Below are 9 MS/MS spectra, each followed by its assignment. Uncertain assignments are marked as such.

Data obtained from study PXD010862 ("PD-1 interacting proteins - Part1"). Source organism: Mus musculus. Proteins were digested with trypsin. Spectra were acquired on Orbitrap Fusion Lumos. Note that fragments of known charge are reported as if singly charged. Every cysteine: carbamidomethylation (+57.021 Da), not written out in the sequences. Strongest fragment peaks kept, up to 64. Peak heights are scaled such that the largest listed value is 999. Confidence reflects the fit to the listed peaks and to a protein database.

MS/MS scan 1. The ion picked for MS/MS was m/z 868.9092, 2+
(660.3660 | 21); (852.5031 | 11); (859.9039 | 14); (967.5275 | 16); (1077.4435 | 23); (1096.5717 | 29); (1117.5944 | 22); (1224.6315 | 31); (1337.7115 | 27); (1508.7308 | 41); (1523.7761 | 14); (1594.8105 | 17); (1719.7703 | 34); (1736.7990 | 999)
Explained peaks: 660.3660 [y5], 1117.5944 [y9], 1508.7308 [y12], 1077.4435 [b9], 859.9039 [precursor-18^2], 1736.7990 [precursor]
Peptide: [+42.0106]-ADFEDRVSDEEKVR - about even

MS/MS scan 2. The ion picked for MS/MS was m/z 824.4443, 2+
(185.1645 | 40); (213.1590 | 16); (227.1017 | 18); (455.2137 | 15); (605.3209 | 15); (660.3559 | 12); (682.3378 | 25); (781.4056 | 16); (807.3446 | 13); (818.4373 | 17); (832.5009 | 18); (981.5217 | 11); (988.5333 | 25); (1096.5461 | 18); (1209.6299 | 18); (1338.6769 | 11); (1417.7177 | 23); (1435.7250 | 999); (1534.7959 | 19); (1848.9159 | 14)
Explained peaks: -
Peptide: unidentified

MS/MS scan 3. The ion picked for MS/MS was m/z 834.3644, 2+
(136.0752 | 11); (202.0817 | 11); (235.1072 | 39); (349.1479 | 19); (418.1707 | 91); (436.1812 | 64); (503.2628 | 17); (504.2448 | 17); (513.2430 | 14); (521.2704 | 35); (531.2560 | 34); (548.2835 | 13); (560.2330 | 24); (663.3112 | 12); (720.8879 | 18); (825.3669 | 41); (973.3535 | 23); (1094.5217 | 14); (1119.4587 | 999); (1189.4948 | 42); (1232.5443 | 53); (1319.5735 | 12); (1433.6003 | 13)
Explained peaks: 548.2835 [y4], 663.3112 [y5], 1119.4587 [y9], 560.2330 [y9^2], 1232.5443 [y10], 1319.5735 [y11], 235.1072 [b2], 349.1479 [b3], 436.1812 [b4], 418.1707 [b4-18], 531.2560 [b5-18], 202.0817 [NS internal]
Peptide: SFNSLPDEDDCQIK - highly likely
Precursor mass error: -0.1 ppm
Cleavages seen: 6 of 13
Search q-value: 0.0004

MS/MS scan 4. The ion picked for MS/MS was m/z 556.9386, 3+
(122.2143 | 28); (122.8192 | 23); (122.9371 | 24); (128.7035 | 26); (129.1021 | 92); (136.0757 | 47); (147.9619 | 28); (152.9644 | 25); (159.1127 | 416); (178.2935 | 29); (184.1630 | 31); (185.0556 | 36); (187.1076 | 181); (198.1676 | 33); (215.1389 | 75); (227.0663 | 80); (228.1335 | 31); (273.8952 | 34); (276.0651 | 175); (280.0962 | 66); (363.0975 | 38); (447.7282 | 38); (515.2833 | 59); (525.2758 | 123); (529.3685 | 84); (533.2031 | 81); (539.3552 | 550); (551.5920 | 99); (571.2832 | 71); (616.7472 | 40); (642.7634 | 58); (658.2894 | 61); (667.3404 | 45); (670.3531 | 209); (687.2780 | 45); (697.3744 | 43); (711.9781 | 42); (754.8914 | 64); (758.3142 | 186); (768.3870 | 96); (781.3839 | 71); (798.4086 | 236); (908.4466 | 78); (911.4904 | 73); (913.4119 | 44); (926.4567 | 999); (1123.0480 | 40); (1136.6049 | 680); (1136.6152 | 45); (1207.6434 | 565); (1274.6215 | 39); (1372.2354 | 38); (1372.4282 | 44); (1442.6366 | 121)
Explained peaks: 571.2832 [y5], 670.3531 [y6], 798.4086 [y7], 911.4904 [y8], 1136.6049 [y11], 1207.6434 [y12], 697.3744 [y14^2], 754.8914 [y15^2], 276.0651 [b2], 363.0975 [b3], 533.2031 [b5], 687.2780 [b7], 758.3142 [b8], 129.1021 [y1-18], 187.1076 [y2-17], 781.3839 [y7-17], 228.1335 [QV internal]
Peptide: CDSVAPGALQVTEHGK - almost certain
Precursor mass error: +0.2 ppm
Cleavages seen: 10 of 15
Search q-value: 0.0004

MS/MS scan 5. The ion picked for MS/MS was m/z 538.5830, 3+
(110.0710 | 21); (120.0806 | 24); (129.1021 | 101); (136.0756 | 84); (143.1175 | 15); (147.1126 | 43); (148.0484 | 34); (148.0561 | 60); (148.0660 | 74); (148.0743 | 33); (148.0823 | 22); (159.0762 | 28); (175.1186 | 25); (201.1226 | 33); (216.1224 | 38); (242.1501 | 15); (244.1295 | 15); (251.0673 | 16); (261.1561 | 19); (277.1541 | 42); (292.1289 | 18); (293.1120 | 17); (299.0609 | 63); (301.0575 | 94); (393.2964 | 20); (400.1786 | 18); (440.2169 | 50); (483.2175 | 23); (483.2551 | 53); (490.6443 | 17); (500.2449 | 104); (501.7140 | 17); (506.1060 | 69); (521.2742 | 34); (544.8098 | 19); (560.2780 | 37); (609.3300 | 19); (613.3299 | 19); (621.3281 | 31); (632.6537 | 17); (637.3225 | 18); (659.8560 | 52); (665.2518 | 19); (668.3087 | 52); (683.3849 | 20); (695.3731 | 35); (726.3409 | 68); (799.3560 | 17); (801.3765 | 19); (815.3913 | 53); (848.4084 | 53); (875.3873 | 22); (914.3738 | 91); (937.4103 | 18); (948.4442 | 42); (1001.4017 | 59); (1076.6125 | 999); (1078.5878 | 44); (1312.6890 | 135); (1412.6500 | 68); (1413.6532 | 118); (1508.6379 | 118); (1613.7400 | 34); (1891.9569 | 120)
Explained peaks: 147.1126 [y1], 261.1561 [y2], 521.2742 [y4], 668.3087 [y5], 799.3560 [y6], 400.1786 [y6^2], 914.3738 [y7], 1001.4017 [y8], 500.2449 [b4], 613.3299 [b5], 815.3913 [b7], 129.1021 [y1-18], 244.1295 [y2-17], 937.4103 [y8-64], 483.2175 [b4-17], 1613.7400 [precursor]
Peptide: NKEQLSDMM[+15.9949]M[+15.9949]INK - highly likely
Precursor mass error: +0.8 ppm
Cleavages seen: 8 of 12
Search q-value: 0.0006

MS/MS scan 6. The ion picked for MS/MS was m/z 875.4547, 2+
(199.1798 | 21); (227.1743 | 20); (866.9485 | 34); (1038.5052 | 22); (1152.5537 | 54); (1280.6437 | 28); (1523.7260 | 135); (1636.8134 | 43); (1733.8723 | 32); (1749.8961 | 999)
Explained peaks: 1038.5052 [y8], 1152.5537 [y9], 1280.6437 [y10], 1523.7260 [y13], 1636.8134 [y14], 227.1743 [b2], 199.1798 [a2], 1749.8961 [precursor]
Peptide: ILAGDKNYITEDELR - highly likely
Precursor mass error: +0.2 ppm
Cleavages seen: 5 of 14
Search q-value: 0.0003

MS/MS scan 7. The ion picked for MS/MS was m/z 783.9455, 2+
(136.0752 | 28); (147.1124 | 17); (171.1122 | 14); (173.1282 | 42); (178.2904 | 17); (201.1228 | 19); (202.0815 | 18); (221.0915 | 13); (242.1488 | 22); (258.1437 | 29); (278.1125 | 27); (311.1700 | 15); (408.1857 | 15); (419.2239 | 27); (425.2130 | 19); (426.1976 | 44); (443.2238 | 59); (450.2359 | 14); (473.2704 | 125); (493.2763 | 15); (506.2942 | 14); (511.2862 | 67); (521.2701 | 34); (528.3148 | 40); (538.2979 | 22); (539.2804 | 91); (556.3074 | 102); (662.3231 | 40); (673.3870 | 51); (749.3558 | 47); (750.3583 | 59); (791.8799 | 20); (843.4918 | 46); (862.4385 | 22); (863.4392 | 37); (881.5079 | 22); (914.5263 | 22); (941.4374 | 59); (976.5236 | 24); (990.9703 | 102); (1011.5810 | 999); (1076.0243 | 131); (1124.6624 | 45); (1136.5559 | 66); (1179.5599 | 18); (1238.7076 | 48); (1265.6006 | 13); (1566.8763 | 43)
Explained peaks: 147.1124 [y1], 473.2704 [y5], 673.3870 [y7], 843.4918 [y9], 914.5263 [y10], 1011.5810 [y11], 506.2942 [y11^2], 1124.6624 [y12], 1238.7076 [y13], 171.1122 [b2], 242.1488 [b3], 443.2238 [b5], 556.3074 [b6], 201.1228 [y2-17], 311.1700 [b4-18], 425.2130 [b5-18], 426.1976 [b5-17], 538.2979 [b6-18], 539.2804 [b6-17], 528.3148 [a6], 1566.8763 [precursor], 202.0815 [SN internal], 258.1437 [GIS internal]
Peptide: LGASNLPAGISLPASAK - almost certain
Precursor mass error: -0.8 ppm
Cleavages seen: 10 of 16
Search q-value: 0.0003

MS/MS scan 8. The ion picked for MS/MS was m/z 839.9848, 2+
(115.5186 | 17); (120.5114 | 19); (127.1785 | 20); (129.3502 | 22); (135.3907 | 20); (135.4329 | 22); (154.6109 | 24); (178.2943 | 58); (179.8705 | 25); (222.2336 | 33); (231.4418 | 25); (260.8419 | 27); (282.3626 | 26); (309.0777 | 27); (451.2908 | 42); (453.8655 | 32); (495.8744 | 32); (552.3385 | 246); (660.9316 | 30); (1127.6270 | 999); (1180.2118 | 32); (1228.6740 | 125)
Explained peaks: 1127.6270 [y11], 1228.6740 [y12], 451.2908 [b4], 552.3385 [b5]
Peptide: [-17.0265]-QLLLTPSAVVIVEDAK - about even

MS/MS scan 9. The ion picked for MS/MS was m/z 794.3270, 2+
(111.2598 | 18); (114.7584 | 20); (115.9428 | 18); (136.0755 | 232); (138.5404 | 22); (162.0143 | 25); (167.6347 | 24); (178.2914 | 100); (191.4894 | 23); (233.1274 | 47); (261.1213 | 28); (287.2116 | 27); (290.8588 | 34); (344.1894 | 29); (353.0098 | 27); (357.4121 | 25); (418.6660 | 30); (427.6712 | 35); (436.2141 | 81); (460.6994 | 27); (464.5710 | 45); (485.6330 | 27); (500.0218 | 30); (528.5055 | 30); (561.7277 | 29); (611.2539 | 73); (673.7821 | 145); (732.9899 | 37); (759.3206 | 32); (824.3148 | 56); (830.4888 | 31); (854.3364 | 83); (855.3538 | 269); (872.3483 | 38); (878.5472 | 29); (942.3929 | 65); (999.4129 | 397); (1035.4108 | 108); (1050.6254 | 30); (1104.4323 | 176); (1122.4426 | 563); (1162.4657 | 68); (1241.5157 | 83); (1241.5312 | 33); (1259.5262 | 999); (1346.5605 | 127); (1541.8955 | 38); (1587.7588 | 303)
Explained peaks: 824.3148 [y7], 1259.5262 [y10], 1241.5157 [y10-18], 1122.4426 [b10-17], 561.7277 [b10-17^2]
Peptide: EAQKCFCGSANCR - about even